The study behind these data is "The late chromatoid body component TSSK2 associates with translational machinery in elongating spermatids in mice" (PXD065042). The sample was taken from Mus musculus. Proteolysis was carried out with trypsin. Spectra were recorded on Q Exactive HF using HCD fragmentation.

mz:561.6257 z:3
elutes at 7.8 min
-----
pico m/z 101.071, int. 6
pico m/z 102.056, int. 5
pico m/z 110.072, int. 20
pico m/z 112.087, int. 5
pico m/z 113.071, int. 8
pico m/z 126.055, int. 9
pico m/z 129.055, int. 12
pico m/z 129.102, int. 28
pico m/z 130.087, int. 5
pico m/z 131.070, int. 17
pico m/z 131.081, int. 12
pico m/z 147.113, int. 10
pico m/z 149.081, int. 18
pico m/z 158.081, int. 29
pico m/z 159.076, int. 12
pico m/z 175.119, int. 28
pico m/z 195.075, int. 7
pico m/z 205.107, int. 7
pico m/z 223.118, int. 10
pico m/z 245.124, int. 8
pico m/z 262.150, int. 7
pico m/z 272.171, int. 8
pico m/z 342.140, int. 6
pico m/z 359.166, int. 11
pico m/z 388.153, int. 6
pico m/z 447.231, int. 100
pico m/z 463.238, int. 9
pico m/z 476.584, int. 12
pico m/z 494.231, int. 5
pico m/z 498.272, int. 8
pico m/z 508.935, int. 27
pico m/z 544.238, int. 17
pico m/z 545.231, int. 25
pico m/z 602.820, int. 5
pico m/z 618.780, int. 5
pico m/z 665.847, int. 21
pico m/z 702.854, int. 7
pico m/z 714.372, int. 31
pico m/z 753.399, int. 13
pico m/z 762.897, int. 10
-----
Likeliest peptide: GTPPPSDQEKELKEK
Confidence: fairly confident, 90%
Molecular formula: C72H119N19O27
Calculated monoisotopic mass: 1681.8523 Da
Error: +1.8 ppm
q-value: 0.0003
From protein: Serine beta-lactamase-like protein LACTB, mitochondrial (Lactb, Q9EP89)
Annotation:
-----
pico m/z 101.071, int. 6 Q immonium
pico m/z 102.056, int. 5 E immonium
pico m/z 110.072, int. 20 ?
pico m/z 112.087, int. 5 ?
pico m/z 113.071, int. 8 ?
pico m/z 126.055, int. 9 ?
pico m/z 129.055, int. 12 ?
pico m/z 129.102, int. 28 y1-H2O
pico m/z 130.087, int. 5 y1-NH3
pico m/z 131.070, int. 17 ?
pico m/z 131.081, int. 12 a2
pico m/z 147.113, int. 10 y1
pico m/z 149.081, int. 18 ?
pico m/z 158.081, int. 29 ?
pico m/z 159.076, int. 12 b2
pico m/z 175.119, int. 28 ?
pico m/z 195.075, int. 7 ?
pico m/z 205.107, int. 7 ?
pico m/z 223.118, int. 10 ?
pico m/z 245.124, int. 8 ?
pico m/z 262.150, int. 7 ?
pico m/z 272.171, int. 8 ?
pico m/z 342.140, int. 6 ?
pico m/z 359.166, int. 11 ?
pico m/z 388.153, int. 6 ?
pico m/z 447.231, int. 100 ?
pico m/z 463.238, int. 9 ?
pico m/z 476.584, int. 12 y12 3+
pico m/z 494.231, int. 5 ?
pico m/z 498.272, int. 8 ?
pico m/z 508.935, int. 27 y13 3+
pico m/z 544.238, int. 17 ?
pico m/z 545.231, int. 25 ?
pico m/z 602.820, int. 5 ?
pico m/z 618.780, int. 5 ?
pico m/z 665.847, int. 21 y11 2+
pico m/z 702.854, int. 7 ?
pico m/z 714.372, int. 31 y12 2+
pico m/z 753.399, int. 13 ?
pico m/z 762.897, int. 10 y13 2+
-----